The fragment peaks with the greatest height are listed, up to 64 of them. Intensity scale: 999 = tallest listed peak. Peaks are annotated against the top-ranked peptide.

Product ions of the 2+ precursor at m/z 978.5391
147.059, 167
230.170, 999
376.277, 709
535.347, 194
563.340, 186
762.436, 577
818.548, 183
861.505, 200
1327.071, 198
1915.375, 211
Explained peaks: {"230.170": "whole tag", "376.277": "y1", "535.347": "a3", "563.340": "b3", "762.436": "b6", "861.505": "b7"}
Possible sequences: {"[TMT6plex]-YGLAGAVFTQDIDK[TMT6plex]": "90%"}
PTMs: a TMT 6/10/11-plex tag on the N-terminus and a TMT 6/10/11-plex tag on K14 | Formula: C84[13C]8H144N18[15N]2O26 | Mass error: -6.8 ppm | Matched intensity: 79% | Protein's organism: Danio rerio | Order taken from the database: Y1-L3, A4-A6, F8-D13

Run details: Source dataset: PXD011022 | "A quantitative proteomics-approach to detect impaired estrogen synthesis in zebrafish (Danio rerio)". Species sampled: Danio rerio. Recorded for this sample: material: testis; time: 21 days exposure. The proteins were cleaved with trypsin. The instrument in this experiment was Q Exactive.